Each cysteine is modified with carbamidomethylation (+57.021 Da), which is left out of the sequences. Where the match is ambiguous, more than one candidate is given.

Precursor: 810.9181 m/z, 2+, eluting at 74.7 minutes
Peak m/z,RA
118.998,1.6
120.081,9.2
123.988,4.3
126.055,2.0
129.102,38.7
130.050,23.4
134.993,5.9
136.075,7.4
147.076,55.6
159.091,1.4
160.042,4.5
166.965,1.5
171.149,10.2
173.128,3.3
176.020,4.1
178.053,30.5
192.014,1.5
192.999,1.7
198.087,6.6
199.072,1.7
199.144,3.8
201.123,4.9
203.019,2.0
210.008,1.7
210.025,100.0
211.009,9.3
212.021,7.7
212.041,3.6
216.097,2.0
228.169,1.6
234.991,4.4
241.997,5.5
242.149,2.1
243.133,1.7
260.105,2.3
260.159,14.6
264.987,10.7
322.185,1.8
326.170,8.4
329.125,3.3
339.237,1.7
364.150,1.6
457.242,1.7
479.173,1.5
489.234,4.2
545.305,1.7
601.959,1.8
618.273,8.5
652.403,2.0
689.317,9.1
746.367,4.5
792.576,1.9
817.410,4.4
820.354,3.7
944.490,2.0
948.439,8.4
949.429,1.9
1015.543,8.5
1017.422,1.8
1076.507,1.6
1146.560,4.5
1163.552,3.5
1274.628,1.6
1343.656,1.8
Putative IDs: {"VVKPLDYEAMQSLQ": "confident, 99%"}
Modified residues: none
Formula: C72H117N17O23S
Calculated mass: 1619.8229 Da
Matched intensity: 32%
Bonds covered: 5 of 13
Protein match: Desmoglein-1 (DSG1, Q02413)
Protein positions: 333-346
Peaks accounted for:
147.08,y1
130.05,y1-NH3
260.16,y2
171.15,a2
1015.54,b9
618.27,internal-PLDYE
326.17,internal-PLD
136.08,Y immonium
489.23,internal-PLDY
199.14,b2
242.15,y2-H2O
652.40,b6
1343.66,b12-H2O
243.13,y2-NH3
339.24,internal-KPL
457.24,y4-H2O
364.15,internal-YEA
479.17,internal-DYEA

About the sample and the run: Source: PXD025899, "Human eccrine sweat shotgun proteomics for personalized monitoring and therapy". The sample material stems from Homo sapiens. Sample conditions: run type: pooled QC. The protease here was trypsin. Which instrument and fragmentation? Q Exactive Plus and HCD.